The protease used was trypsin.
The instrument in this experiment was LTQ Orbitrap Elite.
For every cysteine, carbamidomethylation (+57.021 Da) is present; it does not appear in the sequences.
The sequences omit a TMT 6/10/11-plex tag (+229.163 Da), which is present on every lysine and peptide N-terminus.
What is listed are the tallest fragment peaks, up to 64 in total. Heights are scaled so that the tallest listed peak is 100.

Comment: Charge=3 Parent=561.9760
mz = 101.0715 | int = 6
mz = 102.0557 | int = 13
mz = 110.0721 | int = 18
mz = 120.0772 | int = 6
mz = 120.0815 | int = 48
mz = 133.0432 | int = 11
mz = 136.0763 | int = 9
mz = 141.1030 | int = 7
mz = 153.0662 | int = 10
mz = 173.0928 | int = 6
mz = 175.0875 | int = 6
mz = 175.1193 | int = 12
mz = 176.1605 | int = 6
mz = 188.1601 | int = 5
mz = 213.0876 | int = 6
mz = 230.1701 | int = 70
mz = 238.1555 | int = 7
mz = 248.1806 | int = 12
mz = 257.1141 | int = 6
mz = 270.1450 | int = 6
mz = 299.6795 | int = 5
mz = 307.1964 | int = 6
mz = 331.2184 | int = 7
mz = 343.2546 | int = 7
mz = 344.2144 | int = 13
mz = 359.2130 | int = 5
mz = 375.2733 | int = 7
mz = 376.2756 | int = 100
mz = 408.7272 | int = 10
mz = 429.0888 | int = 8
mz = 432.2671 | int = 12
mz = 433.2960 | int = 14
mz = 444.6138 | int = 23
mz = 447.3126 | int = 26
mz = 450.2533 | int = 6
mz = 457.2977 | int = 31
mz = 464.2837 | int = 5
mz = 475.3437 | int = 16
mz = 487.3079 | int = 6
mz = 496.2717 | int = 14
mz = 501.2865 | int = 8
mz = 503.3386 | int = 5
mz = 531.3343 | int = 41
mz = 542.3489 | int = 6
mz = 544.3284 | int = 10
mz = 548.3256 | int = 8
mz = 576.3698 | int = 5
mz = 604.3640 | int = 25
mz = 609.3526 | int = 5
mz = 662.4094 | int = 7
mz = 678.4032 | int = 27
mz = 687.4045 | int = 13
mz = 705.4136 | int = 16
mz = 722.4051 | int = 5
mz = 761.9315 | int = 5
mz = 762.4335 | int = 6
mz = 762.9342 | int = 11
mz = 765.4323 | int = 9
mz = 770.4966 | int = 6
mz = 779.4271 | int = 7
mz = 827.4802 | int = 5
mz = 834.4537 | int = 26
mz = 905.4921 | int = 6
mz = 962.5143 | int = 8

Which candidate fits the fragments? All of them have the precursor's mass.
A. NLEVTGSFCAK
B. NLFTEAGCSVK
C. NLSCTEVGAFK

Answer: B
The counts of b and y ions that match are 4 for A, 11 for B and 4 for C.

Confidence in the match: 99%
Interpreted peaks: y1 376.2756 | intact tag 230.1701 | immonium F 120.0815 | b2 457.2977 | b5 834.4537 | b3 604.3640 | b4 705.4136 | y2 475.3437 | immonium E 102.0557 | b4-H2O 687.4045 | b1 344.2144 | immonium C(cam) 133.0432 | b7 962.5143 | y5 779.4271 | b6 905.4921 | y4 722.4051 | a3 576.3698